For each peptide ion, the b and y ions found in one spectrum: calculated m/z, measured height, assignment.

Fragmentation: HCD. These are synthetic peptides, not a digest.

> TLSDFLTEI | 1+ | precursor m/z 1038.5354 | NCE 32
215.1390(100.0) b2
302.1711(16.2) b3
417.1980(82.5) b4
564.2664(76.3) b5
677.3505(7.5) b6
778.3981(10.0) b7

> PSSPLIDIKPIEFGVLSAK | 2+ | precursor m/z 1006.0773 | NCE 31
147.1128(15.0) y1
185.0921(7.0) b2
218.1499(11.0) y2
272.1241(16.0) b3
305.1819(30.0) y3
369.1768(5.0) b4
418.2660(18.0) y4
482.2609(28.0) b5
517.3344(4.0) y5
574.3559(10.0) y6
595.3450(26.0) b6
710.3719(36.0) b7
721.4243(15.0) y7
765.4505(7.0) y14++
821.9926(3.0) y15++
823.4560(19.0) b8
850.4669(8.0) y8
870.5189(54.0) y16++
897.5060(7.0) b17++
914.0350(23.0) y17++
951.5510(8.0) b9
957.5510(8.0) y18++
963.5510(3.0) y9
1060.6038(100.0) y10
1161.6877(3.0) b11
1188.6987(40.0) y11
1290.7303(3.0) b12
1301.7827(33.0) y12
1416.8097(47.0) y13
1437.7988(4.0) b13
1529.8938(14.0) y14
1593.8887(4.0) b15
1706.9728(3.0) b16
1740.0306(5.0) y16

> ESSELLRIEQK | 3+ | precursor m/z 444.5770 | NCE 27
147.1128(18.0) y1
217.0819(18.0) b2
275.1714(13.0) y2
337.2032(21.0) y5++
393.7452(56.0) y6++
450.2873(100.0) y7++
514.8086(35.0) y8++
517.2980(4.0) y4
558.3246(87.0) y9++
601.8406(23.0) y10++

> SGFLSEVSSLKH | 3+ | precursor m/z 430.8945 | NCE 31
145.0608(22.0) b2
156.0768(100.0) y1
242.6475(1.0) y4++
284.1717(16.0) y2
286.1635(7.0) y5++
292.1292(22.0) b3
335.6978(10.0) y6++
397.2558(5.0) y3
400.2191(7.0) y7++
405.2133(4.0) b4
443.7351(42.0) y8++
484.2878(16.0) y4
500.2771(30.0) y9++
571.3198(47.0) y5
573.8113(4.0) y10++
602.3220(6.0) y11++
621.2878(2.0) b6
670.3882(33.0) y6
799.4308(14.0) y7
886.4629(35.0) y8
999.5469(3.0) y9